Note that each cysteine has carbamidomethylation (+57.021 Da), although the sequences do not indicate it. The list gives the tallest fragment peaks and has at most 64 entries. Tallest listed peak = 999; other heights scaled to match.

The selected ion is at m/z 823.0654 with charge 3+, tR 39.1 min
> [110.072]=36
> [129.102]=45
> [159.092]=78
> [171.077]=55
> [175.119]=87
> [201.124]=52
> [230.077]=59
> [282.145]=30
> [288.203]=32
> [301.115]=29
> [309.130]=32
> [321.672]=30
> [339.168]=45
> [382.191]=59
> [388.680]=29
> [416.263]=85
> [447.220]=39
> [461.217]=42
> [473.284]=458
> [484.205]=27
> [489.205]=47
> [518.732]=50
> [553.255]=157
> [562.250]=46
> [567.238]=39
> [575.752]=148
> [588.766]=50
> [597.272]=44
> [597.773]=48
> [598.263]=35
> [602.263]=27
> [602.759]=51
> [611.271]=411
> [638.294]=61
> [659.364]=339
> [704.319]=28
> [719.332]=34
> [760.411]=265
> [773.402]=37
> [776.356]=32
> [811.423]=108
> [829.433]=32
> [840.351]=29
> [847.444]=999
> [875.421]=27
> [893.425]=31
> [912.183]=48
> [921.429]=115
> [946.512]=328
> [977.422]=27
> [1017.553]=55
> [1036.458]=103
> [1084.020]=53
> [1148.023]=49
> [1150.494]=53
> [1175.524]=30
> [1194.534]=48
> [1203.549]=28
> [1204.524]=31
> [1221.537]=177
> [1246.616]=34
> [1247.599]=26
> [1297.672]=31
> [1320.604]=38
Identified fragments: y1 = 175.119; y2 = 288.203; y4 = 416.263; y5 = 473.284; y6 = 659.364; y7 = 760.411; y8 = 847.444; y9 = 946.512; y10 = 1017.553; y12 = 1246.616; y6-NH3^2 = 321.672; y8-H2O = 829.433; internal-DN = 230.077; internal-DNA = 301.115; internal-HGN = 309.130; internal-MIH = 382.191; imm. H = 110.072; imm. W = 159.092
Sequence: [+43.0058]-ERMIHGNPSGVDNAVSTWGGALR [90%]
Modified residues: carbamylation on the N-terminus
Molecular formula: C103H163N35O34S
Precursor error: -3.2 ppm
Bond coverage: 10 of 22
Protein match: Mevalonate kinase (MVK, Q03426)
Location: 193-215
Taxon: Homo sapiens
Residues the ladder does not order: E1-V11, D12-N13, G20-A21

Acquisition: The sample was taken from Homo sapiens. Fragmentation was done with HCD.